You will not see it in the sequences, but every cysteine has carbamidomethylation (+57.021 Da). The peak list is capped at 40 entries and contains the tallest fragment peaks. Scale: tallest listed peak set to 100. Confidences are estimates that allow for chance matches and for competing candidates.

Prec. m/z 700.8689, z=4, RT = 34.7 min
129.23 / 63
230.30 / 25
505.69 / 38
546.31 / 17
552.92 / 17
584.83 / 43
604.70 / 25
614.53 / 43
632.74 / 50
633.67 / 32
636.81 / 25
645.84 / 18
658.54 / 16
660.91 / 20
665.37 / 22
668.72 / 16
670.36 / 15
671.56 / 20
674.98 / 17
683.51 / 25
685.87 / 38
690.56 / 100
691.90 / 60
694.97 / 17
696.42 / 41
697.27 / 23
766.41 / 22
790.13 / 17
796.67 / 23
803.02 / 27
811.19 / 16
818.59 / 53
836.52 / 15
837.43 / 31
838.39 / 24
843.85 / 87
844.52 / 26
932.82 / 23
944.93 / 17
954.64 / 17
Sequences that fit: none found
Precursor neutral mass: 2799.446 Da

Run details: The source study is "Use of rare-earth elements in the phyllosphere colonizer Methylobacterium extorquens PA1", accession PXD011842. Source organism: Methylorubrum extorquens PA1. Recorded for this sample: strain: PA1; material: bacterial cells; setting: in planta (Arabidopsis thaliana phyllosphere). Digest: trypsin. The instrument was Orbitrap Fusion, and the fragmentation method was HCD. The fragment scans are low resolution (about ±0.5 m/z).